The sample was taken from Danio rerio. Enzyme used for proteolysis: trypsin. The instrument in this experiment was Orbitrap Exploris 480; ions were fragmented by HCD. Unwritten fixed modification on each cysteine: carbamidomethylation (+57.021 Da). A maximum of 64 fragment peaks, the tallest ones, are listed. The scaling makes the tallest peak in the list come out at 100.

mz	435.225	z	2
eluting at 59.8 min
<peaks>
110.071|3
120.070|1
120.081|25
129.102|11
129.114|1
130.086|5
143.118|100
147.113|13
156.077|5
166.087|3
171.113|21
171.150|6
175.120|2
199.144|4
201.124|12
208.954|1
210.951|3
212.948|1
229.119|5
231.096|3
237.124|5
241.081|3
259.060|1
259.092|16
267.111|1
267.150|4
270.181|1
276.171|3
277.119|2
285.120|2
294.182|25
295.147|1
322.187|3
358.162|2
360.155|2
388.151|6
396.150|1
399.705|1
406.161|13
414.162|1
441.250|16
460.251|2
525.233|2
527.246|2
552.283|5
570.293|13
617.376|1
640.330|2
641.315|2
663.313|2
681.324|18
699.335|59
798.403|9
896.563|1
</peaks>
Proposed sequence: AVEEFFK
Confidence: 99%
Monoisotopic mass: 868.4331 Da; Bond coverage: 6 of 6; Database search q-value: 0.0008
Fragment assignments: imm F (120.081), y1-18 (129.102), y1-17 (130.086), a2 (143.118), y1 (147.113), b2 (171.113), int. VE-28 (201.124), int. VE (229.119), int. EE-28 (231.096), int. EE-18 (241.081), int. EE (259.092), int. FF-28 (267.150), y2-18 (276.171), int. EF (277.119), y2 (294.182), int. FF (295.147), int. VEE (358.162), int. EEF-18 (388.151), y6^2 (399.705), int. EEF (406.161), y3 (441.250), y4-18 (552.283), y4 (570.293), y5-18 (681.324), y5 (699.335), y6 (798.403)